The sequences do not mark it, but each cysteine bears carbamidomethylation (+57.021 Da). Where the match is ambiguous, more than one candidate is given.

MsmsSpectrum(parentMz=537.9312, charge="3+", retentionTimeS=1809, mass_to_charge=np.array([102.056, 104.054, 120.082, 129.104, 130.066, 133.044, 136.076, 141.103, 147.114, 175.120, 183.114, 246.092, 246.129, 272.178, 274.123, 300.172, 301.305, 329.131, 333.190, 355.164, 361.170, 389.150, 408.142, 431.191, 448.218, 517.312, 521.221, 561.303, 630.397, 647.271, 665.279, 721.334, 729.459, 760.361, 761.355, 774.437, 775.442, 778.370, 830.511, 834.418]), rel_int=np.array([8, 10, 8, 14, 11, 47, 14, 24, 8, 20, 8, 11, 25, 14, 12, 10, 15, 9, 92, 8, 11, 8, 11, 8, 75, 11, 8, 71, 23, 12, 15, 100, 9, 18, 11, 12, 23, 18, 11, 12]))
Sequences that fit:
#1 EKDYELLCLDGTR | 0.99
Elemental formula: C68H110N18O25S; Calculated mass: 1610.7610 Da; Bonds covered: 7 of 12; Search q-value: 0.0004; Source protein: Serotransferrin (TF, P02787); Residues: 575-587; Specificity: one end was not made by the enzyme
Fragment matches:
721.334 y6
333.190 y3
448.218 y4
561.303 y5
133.044 imm. C(cam)
246.129 int(LC-CO)
175.120 y1
778.370 b6
760.361 b6-H2O
665.279 b5
136.076 imm. Y
647.271 b5-H2O
274.123 int(LC)
834.418 y7
408.142 int(DYE)
361.170 y6 2+
102.056 a1
389.150 int(CLD)
355.164 b3-H2O
431.191 y4-NH3

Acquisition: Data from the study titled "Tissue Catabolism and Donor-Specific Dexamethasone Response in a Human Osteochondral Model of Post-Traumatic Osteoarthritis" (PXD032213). The sample was sourced from Homo sapiens. The sample: material: explant culture medium; clinical group: normal (Collins grade 0-1); treatment: mechanical injury + TNF-alpha/IL-6/sIL-6R; dose: 60% strain impact; 25 ng/mL TNF-alpha + 50 ng/mL IL-6 + 250 ng/mL sIL-6R; time: pooled medium days 3-21; medium: low-glucose phenol red-free DMEM. The proteins were cleaved with trypsin. The instrument was Q Exactive HF-X, and the fragmentation method was HCD.